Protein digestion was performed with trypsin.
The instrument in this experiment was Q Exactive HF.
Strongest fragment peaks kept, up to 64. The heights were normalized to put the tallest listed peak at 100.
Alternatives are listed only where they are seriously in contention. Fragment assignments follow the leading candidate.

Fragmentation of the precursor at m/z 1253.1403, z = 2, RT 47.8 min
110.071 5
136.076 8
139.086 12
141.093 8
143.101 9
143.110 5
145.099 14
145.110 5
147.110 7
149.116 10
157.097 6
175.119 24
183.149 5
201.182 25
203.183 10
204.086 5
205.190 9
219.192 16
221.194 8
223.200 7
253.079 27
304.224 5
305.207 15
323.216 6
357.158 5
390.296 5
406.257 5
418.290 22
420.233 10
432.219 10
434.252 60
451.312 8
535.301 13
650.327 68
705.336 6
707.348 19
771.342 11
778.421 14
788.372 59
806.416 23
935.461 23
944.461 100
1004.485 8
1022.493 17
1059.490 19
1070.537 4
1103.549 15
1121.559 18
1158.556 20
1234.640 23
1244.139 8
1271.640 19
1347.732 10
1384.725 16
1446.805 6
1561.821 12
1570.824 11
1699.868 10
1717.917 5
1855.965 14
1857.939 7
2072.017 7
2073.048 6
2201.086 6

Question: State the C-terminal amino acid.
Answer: It is arginine (R).

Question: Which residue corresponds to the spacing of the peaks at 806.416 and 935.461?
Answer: A residue mass of 129.043, that of glutamate (E), matches the observed gap of 129.045.

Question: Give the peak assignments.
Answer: 157.097 GV internal | 175.119 y1 | 357.158 VPC(+57.02) internal | 406.257 a1 | 432.219 y4 | 434.252 b1 | 535.301 b2 | 650.327 b3 | 707.348 b4 | 771.342 y7-NH3 | 778.421 a5 | 788.372 y7 | 806.416 b5 | 935.461 b6 | 944.461 y9 | 1004.485 b7-H2O | 1022.493 b7 | 1059.490 y10 | 1103.549 b8-H2O | 1121.559 b8 | 1158.556 y11 | 1234.640 b9 | 1244.139 prec-H2O++ | 1271.640 y12 | 1347.732 b10 | 1384.725 y13 | 1446.805 b11 | 1561.821 b12 | 1570.824 y15 | 1699.868 y16 | 1717.917 b14 | 1855.965 y18 | 2072.017 y20

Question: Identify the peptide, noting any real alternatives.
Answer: (+304.21)-ETDGVESVIIVDGVPC(+57.02)VGAER [high, 99%]

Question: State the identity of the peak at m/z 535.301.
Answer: m/z 535.301, ion b2, the first 2 residues (ET), charge 1+.

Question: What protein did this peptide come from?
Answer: Eukaryotic translation initiation factor 3 subunit B (C7M84_009549, A0A3R7MBC4), residues 50 to 70.

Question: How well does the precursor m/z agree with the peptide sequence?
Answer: With a calculated m/z of 1253.1440, the error comes to -3.0 ppm.

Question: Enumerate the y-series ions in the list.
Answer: y1, y4, y7, y9, y10, y11, y12, y13, y15, y16, y18 and y20.